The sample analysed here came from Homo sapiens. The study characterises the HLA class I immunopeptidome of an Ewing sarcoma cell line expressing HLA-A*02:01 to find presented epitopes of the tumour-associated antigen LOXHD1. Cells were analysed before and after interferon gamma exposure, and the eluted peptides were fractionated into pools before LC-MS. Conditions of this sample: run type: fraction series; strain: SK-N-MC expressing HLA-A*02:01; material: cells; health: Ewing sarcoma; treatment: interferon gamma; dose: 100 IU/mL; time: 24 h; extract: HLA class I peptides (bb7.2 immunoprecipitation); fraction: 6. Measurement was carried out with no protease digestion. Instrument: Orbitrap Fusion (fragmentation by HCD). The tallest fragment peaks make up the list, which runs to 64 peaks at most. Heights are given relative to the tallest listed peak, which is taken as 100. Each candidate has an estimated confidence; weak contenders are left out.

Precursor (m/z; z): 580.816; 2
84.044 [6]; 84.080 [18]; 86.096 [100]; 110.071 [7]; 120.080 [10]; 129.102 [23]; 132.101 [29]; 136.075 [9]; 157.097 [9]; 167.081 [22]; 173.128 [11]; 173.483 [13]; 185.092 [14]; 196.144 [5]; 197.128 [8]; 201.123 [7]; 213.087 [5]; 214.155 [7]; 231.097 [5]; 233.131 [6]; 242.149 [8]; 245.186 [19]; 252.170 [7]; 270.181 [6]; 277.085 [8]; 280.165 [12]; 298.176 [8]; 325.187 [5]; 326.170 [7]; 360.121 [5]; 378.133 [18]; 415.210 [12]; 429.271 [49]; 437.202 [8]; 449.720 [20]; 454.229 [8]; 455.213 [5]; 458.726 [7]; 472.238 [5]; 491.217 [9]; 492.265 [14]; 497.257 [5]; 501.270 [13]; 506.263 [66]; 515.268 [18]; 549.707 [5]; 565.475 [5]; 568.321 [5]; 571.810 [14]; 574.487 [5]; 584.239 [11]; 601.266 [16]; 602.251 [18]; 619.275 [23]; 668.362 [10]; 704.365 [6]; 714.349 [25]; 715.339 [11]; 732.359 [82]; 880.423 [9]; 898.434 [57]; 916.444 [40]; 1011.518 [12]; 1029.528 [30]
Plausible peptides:
- QLTEM(+15.99)LPSIL 99%
Modifications: oxidation on M5
Elemental formula: C51H89N11O17S
Matched intensity: 70%
Bonds covered: 6 of 9
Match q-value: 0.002
Protein's organism: Homo sapiens
Observed mass: 1159.617 Da
Identified fragments: 84.044 -> imm(E-H2O), 86.096 -> imm(L/I), 132.101 -> y1, 157.097 -> PS-CO internal, 167.081 -> PS-H2O internal, 173.128 -> SI-CO internal, 185.092 -> PS internal, 201.123 -> SI internal, 213.087 -> TE-H2O internal, 214.155 -> a2, 231.097 -> TE internal, 242.149 -> b2, 245.186 -> y2, 277.085 -> EM(+15.99) internal, 280.165 -> LPS-H2O internal, 298.176 -> LPS internal, 325.187 -> b3-H2O, 326.170 -> b3-NH3, 360.121 -> TEM(+15.99)-H2O internal, 378.133 -> TEM(+15.99) internal, 429.271 -> y4, 454.229 -> b4-H2O, 455.213 -> b4-NH3, 472.238 -> b4, 491.217 -> LTEM(+15.99) internal, 571.810 -> prec-H2O++, 601.266 -> b5-H2O, 602.251 -> b5-NH3, 619.275 -> b5, 668.362 -> b6-CH4SO, 704.365 -> a6, 714.349 -> b6-H2O, 715.339 -> b6-NH3, 732.359 -> b6, 898.434 -> b8-H2O, 916.444 -> b8, 1011.518 -> b9-H2O, 1029.528 -> b9